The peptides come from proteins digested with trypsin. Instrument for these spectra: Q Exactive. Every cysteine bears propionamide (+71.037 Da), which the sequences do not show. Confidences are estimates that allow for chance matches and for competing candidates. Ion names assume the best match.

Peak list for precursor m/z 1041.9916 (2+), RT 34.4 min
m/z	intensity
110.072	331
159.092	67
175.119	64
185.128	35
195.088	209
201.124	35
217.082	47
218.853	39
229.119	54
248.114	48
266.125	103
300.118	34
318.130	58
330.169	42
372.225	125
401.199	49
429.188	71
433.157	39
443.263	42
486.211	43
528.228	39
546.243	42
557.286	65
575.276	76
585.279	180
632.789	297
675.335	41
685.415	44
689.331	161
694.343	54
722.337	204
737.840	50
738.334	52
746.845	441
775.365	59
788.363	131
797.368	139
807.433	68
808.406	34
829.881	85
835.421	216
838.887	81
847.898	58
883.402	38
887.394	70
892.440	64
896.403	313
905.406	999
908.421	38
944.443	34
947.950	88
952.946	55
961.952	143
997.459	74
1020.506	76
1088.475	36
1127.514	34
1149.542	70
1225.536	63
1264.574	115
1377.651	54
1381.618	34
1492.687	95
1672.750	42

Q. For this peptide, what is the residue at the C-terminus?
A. Alanine [A].

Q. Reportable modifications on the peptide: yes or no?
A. No modifications to list.

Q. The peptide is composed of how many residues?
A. A total of 20 residues.

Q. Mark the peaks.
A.
110.072 → H immonium
185.128 → int LA
195.088 → b2
201.124 → int DL-CO
217.082 → int DT
229.119 → int DL
248.114 → b3-H2O
266.125 → b3
300.118 → int DTT-H2O
318.130 → int DTT
429.188 → b4
433.157 → int DTTD
486.211 → b5
557.286 → a6
575.276 → b11++
585.279 → b6
632.789 → b12++
689.331 → b13++
694.343 → a7
722.337 → b7
737.840 → b14-H2O++
738.334 → b14-NH3++
746.845 → b14++
788.363 → b15-H2O++
797.368 → b15++
835.421 → b8
838.887 → b16-H2O++
847.898 → b16++
892.440 → b9
896.403 → b17-H2O++
905.406 → b17++
952.946 → b18-H2O++
961.952 → b18++
997.459 → b19++
1020.506 → b10
1149.542 → b11
1264.574 → b12
1377.651 → b13
1492.687 → b14

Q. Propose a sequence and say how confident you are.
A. HGAYGVHLGQEDLDTTDLAA
Assignment confidence: 0.99